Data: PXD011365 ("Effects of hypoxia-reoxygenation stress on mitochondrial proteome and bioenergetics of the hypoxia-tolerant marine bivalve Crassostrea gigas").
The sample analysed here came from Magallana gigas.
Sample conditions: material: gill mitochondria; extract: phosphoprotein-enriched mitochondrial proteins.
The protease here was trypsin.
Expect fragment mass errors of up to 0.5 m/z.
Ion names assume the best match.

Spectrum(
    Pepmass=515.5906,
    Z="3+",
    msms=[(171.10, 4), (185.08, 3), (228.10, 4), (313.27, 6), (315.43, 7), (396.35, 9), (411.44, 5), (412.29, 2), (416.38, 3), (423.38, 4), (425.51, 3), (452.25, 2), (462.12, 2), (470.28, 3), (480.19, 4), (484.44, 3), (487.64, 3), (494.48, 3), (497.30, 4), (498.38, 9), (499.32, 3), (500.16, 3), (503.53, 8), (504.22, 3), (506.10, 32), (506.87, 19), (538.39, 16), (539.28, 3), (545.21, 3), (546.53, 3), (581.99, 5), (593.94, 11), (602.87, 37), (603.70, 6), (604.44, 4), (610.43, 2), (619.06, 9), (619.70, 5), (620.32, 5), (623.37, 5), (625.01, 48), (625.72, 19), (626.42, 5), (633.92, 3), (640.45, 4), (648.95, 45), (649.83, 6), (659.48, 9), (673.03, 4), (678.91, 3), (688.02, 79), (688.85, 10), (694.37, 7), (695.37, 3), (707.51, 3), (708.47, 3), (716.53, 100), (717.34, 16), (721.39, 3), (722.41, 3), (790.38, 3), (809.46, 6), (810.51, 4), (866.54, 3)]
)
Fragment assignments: 423.38 (y(6)(2+)) | 538.39 (y(8)(2+) +TE) | 602.87 (y(9)(2+) +E) | 659.48 (y(10)(2+) +L) | 688.02 (y(11)(2+) +G) | 716.53 (y(12)(2+) +G) | 171.10 (b(2) +LG) | 228.10 (b(3) +G) | 470.28 (b(5) +LE) | 593.94 (y(9)-H2O(2+)) | 396.35 (y(9)-H2O(3+)) | 452.25 (b(5)-H2O)
Top hit: LGGLETETDYKYR
Conf.: 99%
Molecular formula: C68H105N17O24
Calculated mass: 1543.7518 Da
Precursor mass error: -1.2 ppm
Intensity explained: 43%
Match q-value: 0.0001
Order taken from the database: T6-E7, T8-R13